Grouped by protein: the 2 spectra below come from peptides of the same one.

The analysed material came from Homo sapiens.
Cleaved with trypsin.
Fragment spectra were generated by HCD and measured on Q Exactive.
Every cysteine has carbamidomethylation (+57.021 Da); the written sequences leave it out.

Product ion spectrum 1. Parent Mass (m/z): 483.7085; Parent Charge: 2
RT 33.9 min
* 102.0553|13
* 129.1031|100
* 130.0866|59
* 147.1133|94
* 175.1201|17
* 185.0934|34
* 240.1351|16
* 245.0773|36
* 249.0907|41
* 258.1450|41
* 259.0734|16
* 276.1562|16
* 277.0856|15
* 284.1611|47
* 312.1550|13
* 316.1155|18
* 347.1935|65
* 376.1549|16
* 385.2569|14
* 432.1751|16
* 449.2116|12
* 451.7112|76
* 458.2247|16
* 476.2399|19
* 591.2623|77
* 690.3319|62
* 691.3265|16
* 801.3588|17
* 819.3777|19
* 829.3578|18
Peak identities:
y1 +K: 147.1133
y2 +E: 276.1562
y3 +A: 347.1935
y4 +E: 476.2399
y5 +D: 591.2623
y6 +V: 690.3319
y7 +E: 819.3777
b2 +M[+15.9949]E: 277.0856
b3 +V: 376.1549
y1-H2O: 129.1031
y1-NH3: 130.0866
y2-H2O: 258.1450
y4-H2O: 458.2247
y7-H2O: 801.3588
b2-H2O: 259.0734
b3-CH4SO: 312.1550
a2: 249.0907
p-CH4SO 2+: 451.7112
DE internal: 245.0773
DEA internal: 316.1155
immonium E: 102.0553
Proposed peptides:
#1 M[+15.9949]EVDEAEK, probability 99%

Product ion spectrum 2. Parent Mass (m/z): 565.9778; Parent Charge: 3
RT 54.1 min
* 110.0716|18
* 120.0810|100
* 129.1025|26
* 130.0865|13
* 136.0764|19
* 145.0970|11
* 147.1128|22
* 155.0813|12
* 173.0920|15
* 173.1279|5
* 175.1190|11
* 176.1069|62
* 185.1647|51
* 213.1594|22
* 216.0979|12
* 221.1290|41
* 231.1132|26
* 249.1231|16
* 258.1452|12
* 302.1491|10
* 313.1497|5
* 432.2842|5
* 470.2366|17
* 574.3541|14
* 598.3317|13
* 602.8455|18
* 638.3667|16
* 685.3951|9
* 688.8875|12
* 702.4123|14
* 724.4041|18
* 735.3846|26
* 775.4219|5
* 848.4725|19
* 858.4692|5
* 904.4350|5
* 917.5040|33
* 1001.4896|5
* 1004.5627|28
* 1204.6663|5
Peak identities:
y1 +K: 147.1128
y4 +GHE: 470.2366
y5 +K: 598.3317
y6 +H: 735.3846
y7 +I: 848.4725
y9 +GV: 1004.5627
y11 +SL: 1204.6663
y11 2+: 602.8455
y12 2+ +A: 638.3667
y13 2+ +T: 688.8875
y14 2+ +A: 724.4041
b2 +FT: 249.1231
y1-H2O: 129.1025
y1-NH3: 130.0865
y2-H2O: 258.1452
b2-H2O: 231.1132
b3-H2O: 302.1491
a2: 221.1290
TA-CO internal: 145.0970
TA-H2O internal: 155.0813
TA internal: 173.0920
VI-CO internal: 185.1647
VI internal: 213.1594
immonium H: 110.0716
immonium F: 120.0810
Proposed peptides:
#1 FTATASLGVIHKGHEK, probability 99%

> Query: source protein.
26S proteasome non-ATPase regulatory subunit 1 (PSMD1, Q99460).

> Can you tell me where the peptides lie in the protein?
FTATASLGVIHKGHEK (402-417), MEVDEAEK (854-861).

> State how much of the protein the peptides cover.
The protein has 953 residues and they cover 24 of them (3%).